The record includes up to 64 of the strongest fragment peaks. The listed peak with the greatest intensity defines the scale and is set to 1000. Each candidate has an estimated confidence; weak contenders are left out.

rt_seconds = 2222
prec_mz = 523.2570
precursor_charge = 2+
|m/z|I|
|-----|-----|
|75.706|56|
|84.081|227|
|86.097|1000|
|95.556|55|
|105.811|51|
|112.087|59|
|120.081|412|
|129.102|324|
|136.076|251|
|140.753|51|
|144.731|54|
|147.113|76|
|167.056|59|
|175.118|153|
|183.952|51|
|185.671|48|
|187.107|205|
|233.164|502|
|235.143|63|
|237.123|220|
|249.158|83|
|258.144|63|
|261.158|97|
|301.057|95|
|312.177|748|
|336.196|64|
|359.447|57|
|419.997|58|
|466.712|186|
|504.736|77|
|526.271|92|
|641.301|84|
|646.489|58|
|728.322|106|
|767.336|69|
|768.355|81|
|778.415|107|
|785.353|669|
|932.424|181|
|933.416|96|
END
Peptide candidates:
  IFGSDVDHR, 99%
Elemental formula: C45H68N14O15 | Monoisotopic mass: 1044.4989 Da | Matched intensity: 62% | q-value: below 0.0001 | From protein: Methylase with RNA interaction domain (BATR1942_08940, A0ABM5LXW3) | Protein positions: 256-264 | Protein's organism: Bacillus atrophaeus
Marked peaks:
mz,ion
86.097,L/I immonium
312.177,y2
785.353,y7
233.164,a2
120.081,F immonium
466.712,y8^2+
932.424,y8
175.118,y1
728.322,y6
261.158,b2
526.271,y4
641.301,y5
767.336,y7-H2O
112.087,R-NH3 immonium

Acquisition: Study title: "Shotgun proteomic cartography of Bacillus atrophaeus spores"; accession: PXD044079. Species: Bacillus atrophaeus ATCC 9372. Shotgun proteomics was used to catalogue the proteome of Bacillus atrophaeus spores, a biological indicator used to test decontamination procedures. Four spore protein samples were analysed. Experimental condition: strain: ATCC 9372; material: spores; extract: SDS-PAGE single band, trypsin digest. The digesting enzyme was trypsin. Spectrometer: Q Exactive HF.